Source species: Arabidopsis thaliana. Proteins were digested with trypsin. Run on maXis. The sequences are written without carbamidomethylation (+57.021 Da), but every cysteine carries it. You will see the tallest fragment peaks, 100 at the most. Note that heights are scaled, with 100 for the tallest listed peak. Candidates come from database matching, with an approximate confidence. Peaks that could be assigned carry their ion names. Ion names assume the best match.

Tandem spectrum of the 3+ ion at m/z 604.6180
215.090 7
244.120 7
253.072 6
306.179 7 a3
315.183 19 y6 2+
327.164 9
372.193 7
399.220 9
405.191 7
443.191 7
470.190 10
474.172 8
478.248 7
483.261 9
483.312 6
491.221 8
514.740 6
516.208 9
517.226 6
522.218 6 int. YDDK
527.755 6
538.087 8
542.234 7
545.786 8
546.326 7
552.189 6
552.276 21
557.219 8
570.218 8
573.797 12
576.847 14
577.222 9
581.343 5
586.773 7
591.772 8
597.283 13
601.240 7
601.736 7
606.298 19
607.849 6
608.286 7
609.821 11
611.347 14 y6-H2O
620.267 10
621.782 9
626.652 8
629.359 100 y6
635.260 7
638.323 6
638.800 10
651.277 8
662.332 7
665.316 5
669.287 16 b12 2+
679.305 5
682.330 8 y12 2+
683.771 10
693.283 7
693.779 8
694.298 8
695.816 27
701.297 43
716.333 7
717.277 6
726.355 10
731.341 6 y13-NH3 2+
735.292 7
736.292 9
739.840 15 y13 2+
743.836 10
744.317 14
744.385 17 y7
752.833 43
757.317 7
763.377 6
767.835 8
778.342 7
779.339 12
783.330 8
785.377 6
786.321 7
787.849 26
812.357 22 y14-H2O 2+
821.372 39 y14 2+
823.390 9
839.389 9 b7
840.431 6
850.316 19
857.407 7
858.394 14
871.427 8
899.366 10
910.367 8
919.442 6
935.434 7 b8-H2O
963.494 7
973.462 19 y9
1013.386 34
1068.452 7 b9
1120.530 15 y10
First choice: GIYDDKFNDDPGAEKK
Posterior probability: 0.99
Precursor error: -2.9 ppm; Intensity explained: 28%; Bonds covered: 8 of 15; Order not shown by the fragments: G1-I2, D5-K6, N8-D9, P11-G12, A13-K16